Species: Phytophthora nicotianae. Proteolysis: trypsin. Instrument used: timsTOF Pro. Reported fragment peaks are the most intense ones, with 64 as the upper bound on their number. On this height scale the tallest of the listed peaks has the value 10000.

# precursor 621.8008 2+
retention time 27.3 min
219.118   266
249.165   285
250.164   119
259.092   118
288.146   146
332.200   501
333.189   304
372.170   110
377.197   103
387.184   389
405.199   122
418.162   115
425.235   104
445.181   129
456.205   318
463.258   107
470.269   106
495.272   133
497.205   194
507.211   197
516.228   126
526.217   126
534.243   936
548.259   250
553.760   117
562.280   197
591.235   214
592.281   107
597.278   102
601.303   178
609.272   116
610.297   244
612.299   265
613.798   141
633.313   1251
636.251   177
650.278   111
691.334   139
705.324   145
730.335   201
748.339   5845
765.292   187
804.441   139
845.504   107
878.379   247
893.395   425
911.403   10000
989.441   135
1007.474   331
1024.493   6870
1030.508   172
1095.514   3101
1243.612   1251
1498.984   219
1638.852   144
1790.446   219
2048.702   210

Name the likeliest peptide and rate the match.
FALYDVEEQ(deam)K
Match confidence: 0.98
Alternatives: none close

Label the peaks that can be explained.
405.199 y_3
534.243 y_4
633.313 y_5
748.339 y_6
911.403 y_7
456.205 y_7²⁺
1024.493 y_8
1095.514 y_9
548.259 y_9²⁺
332.200 b_3
610.297 b_5
387.184 y_3-H2O
516.228 y_4-H2O
730.335 y_6-H2O
893.395 y_7-H2O
1007.474 y_8-NH3
592.281 b_5-H2O
259.092 internal EE
507.211 internal YDVE

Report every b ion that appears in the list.
b3 and b5.

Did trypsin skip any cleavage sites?
No site was missed.